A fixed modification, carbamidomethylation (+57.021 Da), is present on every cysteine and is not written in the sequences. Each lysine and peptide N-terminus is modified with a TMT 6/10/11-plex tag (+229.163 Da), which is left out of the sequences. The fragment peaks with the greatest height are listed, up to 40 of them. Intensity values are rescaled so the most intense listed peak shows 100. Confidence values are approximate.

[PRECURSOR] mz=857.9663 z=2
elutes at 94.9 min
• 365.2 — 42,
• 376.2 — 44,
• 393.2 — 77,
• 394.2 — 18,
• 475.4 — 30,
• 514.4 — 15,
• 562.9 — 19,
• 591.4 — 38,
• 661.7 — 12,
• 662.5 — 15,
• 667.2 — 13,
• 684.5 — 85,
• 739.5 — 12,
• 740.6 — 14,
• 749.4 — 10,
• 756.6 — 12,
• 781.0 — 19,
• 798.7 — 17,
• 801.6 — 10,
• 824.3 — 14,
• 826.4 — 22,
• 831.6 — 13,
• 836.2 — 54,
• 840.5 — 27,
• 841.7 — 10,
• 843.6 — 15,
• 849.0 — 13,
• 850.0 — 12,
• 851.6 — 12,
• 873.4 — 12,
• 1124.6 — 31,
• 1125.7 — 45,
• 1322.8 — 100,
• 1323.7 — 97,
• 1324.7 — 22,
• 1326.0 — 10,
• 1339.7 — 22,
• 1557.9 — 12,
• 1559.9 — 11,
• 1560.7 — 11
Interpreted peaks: {"376.2": "y1", "475.4": "y2", "739.5": "y4", "514.4": "y6++", "1124.6": "y7", "562.9": "y7++", "1322.8": "y9", "661.7": "y9++", "393.2": "b1", "591.4": "b3", "1339.7": "b9", "365.2": "a1", "849.0": "precursor-H2O++", "394.2": "b1 13C", "1323.7": "y9 13C"}
Sequence: YPTPCQTYVK (firm, 98%)
Theoretical neutral mass: 1713.9166 Da
Precursor mass error: +0.9 ppm
Matched intensity: 53%
Cleavages seen: 6 of 9
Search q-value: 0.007
Protein: Protein KPLCE (KPLCE, Q5T750)
Position in protein: 81-90
Taxon: Homo sapiens
Order taken from the database: P2-T3, C5-Q6, T7-Y8

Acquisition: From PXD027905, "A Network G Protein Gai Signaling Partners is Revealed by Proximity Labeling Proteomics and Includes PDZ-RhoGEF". Organism(s): Homo sapiens. Enzyme: trypsin. For these measurements the instrument was Orbitrap Fusion and fragmentation was done by CID. Fragment masses are of low resolution, good to about 0.5 m/z.